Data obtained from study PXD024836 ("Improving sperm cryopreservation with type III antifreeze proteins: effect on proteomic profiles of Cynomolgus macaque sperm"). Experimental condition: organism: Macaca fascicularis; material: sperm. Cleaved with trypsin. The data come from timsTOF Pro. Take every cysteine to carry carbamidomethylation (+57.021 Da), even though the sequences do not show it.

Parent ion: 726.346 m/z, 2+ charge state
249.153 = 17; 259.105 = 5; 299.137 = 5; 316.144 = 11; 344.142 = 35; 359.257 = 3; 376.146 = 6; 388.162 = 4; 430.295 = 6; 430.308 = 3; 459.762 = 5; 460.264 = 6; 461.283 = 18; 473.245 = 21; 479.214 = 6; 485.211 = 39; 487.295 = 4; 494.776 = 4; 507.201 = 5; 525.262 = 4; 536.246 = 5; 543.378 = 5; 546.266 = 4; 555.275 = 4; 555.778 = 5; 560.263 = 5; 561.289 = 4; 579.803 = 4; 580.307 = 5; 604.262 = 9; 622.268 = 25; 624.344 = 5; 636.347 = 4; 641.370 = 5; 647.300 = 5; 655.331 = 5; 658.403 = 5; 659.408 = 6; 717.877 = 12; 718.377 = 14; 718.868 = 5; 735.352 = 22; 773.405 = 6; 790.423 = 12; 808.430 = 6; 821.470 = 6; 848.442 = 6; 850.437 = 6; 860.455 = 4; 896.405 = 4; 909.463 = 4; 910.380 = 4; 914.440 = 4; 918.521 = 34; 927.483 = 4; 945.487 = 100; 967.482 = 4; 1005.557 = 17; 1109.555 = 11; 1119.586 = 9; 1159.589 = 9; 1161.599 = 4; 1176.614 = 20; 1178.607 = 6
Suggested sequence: DDLYPLLHPTMH
Probability correct: 99%
Modifications: none | Molecular formula: C66H98N16O19S | Calculated monoisotopic mass: 1450.6915 Da | Cleavages seen: 7 of 11 | Neutral mass: 1450.677 Da | Cleavage: one end was not made by the enzyme | Residues the ladder does not order: D1-L3, T10-H12
Annotation:
| m/z | ion |
|---|---|
| 388.162 | y3+ |
| 485.211 | y4+ |
| 622.268 | y5+ |
| 735.352 | y6+ |
| 848.442 | y7+ |
| 945.487 | y8+ |
| 473.245 | y8++ |
| 344.142 | b3+ |
| 507.201 | b4+ |
| 604.262 | b5+ |
| 967.482 | b8+ |
| 927.483 | y8-H2O+ |
| 316.144 | a3+ |
| 461.283 | int(PLLH) |